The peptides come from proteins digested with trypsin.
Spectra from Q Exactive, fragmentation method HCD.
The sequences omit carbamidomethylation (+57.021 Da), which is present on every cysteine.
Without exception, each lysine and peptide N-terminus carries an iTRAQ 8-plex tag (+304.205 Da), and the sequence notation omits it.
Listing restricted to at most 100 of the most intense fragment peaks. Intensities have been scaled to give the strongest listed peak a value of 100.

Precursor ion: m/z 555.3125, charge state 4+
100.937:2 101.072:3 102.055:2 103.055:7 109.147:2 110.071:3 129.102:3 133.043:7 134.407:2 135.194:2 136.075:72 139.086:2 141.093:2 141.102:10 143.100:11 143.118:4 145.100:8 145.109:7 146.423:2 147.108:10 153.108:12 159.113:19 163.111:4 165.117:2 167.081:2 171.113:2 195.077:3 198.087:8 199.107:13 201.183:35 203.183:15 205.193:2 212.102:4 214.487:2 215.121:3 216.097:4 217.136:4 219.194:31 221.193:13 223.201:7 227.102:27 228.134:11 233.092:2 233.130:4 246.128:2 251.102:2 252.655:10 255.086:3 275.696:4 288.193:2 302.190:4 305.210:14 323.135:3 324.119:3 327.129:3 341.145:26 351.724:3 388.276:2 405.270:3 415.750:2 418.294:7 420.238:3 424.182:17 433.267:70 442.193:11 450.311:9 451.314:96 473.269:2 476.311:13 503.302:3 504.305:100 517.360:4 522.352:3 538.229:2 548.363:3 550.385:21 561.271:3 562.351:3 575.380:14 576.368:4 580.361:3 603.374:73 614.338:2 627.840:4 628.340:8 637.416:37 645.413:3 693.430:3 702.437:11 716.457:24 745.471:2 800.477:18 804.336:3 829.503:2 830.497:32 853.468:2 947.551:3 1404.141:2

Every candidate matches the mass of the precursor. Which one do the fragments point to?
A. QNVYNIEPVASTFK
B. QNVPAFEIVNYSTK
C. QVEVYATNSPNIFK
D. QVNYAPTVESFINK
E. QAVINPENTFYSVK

E: QAVINPENTFYSVK. Count of matched b and y ions: 2 for A, 2 for B, 2 for C, 2 for D and 11 for E.

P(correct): 0.99
Ions assigned:
101.072,immonium Q
102.055,immonium E
136.075,immonium Y
143.118,internal AV-28
171.113,internal AV
198.087,internal NT-18
199.107,internal PE-28
212.102,internal NP
216.097,internal NT
227.102,internal PE
228.134,internal IN
233.092,internal YS-18
251.102,internal YS
275.696,y2^2
305.210,cleaved tag
323.135,internal NPE-18
341.145,internal NPE
405.270,a1
433.267,b1
442.193,internal PENT
451.314,y1
476.311,a2
504.305,b2
550.385,y2
575.380,a3
603.374,b3
637.416,y3
716.457,b4
800.477,y4
830.497,b5
947.551,y5